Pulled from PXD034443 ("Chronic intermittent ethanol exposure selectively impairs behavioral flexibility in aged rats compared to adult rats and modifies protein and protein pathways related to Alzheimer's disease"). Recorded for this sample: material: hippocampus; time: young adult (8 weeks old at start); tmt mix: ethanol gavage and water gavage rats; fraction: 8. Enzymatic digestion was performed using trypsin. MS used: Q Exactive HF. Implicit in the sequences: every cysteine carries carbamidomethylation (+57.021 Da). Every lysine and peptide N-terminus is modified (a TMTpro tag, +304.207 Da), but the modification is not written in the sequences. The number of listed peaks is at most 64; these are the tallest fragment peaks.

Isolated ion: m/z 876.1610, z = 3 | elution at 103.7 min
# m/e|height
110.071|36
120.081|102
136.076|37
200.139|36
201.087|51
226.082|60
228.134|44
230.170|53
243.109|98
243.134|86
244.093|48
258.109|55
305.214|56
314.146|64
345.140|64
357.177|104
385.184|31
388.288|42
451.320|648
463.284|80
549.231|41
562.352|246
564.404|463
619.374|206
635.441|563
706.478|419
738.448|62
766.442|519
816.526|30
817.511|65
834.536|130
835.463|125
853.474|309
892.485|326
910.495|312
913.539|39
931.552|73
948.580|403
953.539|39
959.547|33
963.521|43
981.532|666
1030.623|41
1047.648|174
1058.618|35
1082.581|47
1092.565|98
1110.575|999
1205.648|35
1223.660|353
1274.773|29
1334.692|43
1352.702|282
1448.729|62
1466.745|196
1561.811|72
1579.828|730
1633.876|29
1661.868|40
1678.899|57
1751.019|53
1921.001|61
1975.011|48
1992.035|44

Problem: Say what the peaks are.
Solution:
mz,ion
451.32,y1
564.40,y2
635.44,y3
706.48,y4
834.54,y5
948.58,y6
1047.65,y7
1274.77,y9
463.28,b2
562.35,b3
619.37,b4
766.44,b5
853.47,b6
910.50,b7
981.53,b8
1110.58,b9
1223.66,b10
1352.70,b11
1466.75,b12
1579.83,b13
1678.90,b14
1921.00,b16
1992.04,b17
817.51,y5-NH3
931.55,y6-NH3
1030.62,y7-NH3
835.46,b6-H2O
892.49,b7-H2O
963.52,b8-H2O
1092.57,b9-H2O
1205.65,b10-H2O
1334.69,b11-H2O
1448.73,b12-H2O
1561.81,b13-H2O
1661.87,b14-NH3
1975.01,b17-NH3
738.45,a5
953.54,a8
1082.58,a9
200.14,NL-CO internal
201.09,AE internal
226.08,EN-H2O internal
228.13,NL internal
243.11,NQ internal
243.13,EL internal
244.09,EN internal
258.11,GAE internal
314.15,NQA internal
345.14,SGAE internal
357.18,LEN internal
385.18,NQAA internal
120.08,Imm-F
305.21,intact tag

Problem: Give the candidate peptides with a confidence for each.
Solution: GTVGFSGAELENLVNQAALK [confident, 99%]